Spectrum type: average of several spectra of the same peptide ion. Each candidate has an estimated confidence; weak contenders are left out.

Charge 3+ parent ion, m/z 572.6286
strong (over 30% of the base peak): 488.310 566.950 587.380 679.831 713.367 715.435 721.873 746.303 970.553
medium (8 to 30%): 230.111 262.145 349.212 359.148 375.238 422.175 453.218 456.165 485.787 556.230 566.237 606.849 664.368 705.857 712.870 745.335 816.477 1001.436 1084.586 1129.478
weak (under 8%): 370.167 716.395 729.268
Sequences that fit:
  SWDDKNPGTQVLLSR [99%]
Molecular formula: C74H118N22O25
Residues the ladder does not order: S1-W2, S14-R15
Assigned peaks: y5 = 587.380, y13^2 = 721.873, y6 = 715.435, y4 = 488.310, y9 = 970.553, b6 = 746.303, y13-17^2 = 713.367, precursor-17^3 = 566.950, b10-18^2 = 556.230, y3 = 375.238, y13-18^2 = 712.870, y2 = 262.145, y9^2 = 485.787, y7 = 816.477, int(TQ) = 230.111, y12^2 = 664.368, int(DDK) = 359.148, y11^2 = 606.849, y6-18^2 = 349.212, b9 = 1001.436, y10 = 1084.586, b7^2 = 422.175, b10 = 1129.478, int(NPGT) = 370.167, b6-17 = 729.268

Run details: The biological source of the sample is Zea mays. Fragmentation was carried out by CID.